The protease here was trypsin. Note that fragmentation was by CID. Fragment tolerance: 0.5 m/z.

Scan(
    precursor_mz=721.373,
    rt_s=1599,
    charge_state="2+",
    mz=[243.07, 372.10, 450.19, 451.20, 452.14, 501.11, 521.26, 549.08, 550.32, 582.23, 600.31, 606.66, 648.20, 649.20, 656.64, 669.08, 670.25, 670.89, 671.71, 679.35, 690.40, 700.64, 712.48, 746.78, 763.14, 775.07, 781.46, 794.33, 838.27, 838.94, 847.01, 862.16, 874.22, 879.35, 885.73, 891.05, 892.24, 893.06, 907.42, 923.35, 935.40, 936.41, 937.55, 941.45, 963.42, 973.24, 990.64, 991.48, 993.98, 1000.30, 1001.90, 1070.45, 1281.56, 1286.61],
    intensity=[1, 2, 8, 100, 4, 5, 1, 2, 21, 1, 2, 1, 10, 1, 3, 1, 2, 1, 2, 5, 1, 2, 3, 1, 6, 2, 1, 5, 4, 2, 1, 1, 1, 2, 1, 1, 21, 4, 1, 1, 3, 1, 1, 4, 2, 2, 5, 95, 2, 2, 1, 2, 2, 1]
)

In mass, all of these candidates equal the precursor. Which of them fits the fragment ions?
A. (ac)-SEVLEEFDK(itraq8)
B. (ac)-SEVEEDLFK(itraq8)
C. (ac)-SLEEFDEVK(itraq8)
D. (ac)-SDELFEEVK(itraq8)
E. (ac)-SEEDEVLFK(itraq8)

C, that is, (ac)-SLEEFDEVK(itraq8).

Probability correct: 99%
Matched peaks:
451.20	y1
550.32	y2
679.35	y3
794.33	y4
941.45	y5
1070.45	y6
656.64	y8++
372.10	b3
501.11	b4
648.20	b5
763.14	b6
892.24	b7
991.48	b8
712.48	prec-H2O++
452.14	y1 M+1
649.20	b5 M+1
893.06	b7 M+1